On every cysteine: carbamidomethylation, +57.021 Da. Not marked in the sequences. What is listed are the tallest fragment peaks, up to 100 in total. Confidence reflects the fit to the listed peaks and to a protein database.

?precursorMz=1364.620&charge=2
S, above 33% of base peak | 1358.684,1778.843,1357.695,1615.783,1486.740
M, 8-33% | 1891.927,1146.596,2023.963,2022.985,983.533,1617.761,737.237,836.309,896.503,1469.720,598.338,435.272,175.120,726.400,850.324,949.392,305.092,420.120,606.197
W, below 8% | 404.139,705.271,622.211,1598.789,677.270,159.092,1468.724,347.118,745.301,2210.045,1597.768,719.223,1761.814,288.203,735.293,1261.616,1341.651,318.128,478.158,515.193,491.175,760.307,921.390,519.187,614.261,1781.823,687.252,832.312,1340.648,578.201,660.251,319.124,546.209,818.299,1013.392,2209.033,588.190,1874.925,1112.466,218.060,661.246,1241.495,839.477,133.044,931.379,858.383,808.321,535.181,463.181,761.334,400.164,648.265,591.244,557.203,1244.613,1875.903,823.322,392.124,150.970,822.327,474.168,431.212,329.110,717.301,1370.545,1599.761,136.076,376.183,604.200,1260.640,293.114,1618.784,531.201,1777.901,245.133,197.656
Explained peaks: y1 at 175.12, y2 at 288.20, y3 at 435.27, y4 at 598.34, y5 at 726.40, y6 at 839.48, y7 at 896.50, y8 at 983.53, y9 at 1146.60, y10 at 1261.62, y11 at 1358.68, y12 at 1486.74, y13 at 1615.78, y14 at 1778.84, y15 at 1891.93, y16 at 2022.99, y17 at 2209.03, b5 at 519.19, b6 at 705.27, b7 at 836.31, b8 at 949.39, b9 at 1112.47, b10 at 1241.50, y10-NH3 at 1244.61, y11-H2O at 1340.65, y11-NH3 at 1341.65, y12-H2O at 1468.72, y12-NH3 at 1469.72, y13-H2O at 1597.77, y14-NH3 at 1761.81, y15-NH3 at 1874.93, b6-H2O at 687.25, b7-H2O at 818.30, b8-H2O at 931.38, a6 at 677.27, int. GC at 218.06, int. ML at 245.13, int. YE at 293.11, int. SGC at 305.09, int. WM at 318.13, int. CW-CO at 319.12, int. CW at 347.12, int. GCW at 404.14, int. DSGC at 420.12, int. WML at 431.21, int. PN(+0.98)YS at 463.18, int. CWM at 478.16, int. SGCW at 491.18, int. GCWM at 535.18, int. CWML at 591.24, immonium C(cam) at 133.04, immonium Y at 136.08, immonium W at 159.09, y17 isotope at 2210.05
Candidate: VDSGCWMLYEQPN(+0.98)YSGLQYFLR selected as M+1, 75%; or VDSGCWMLYEQ(+0.98)PNYSGLQYFLR selected as M+1, 15%
From protein: Gamma-crystallin D (CRYGD, P07320)
Organism: Homo sapiens
Measured neutral mass: 2727.225 Da (M+1 peak)

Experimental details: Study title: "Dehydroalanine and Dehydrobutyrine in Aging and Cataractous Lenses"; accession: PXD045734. Source species: Homo sapiens. The study quantifies dehydroalanine and dehydrobutyrine modifications on human lens proteins as a function of donor age and age-related nuclear cataract. Lenses from donors of different age groups, with or without cataract, were dissected into regions and fractionated by solubility before label-free proteomics. The sample: material: lens fiber cells; extract: urea-insoluble fraction; lens region: outer nucleus. Digestion was done with trypsin. Instrument: Q Exactive; fragmentation: HCD.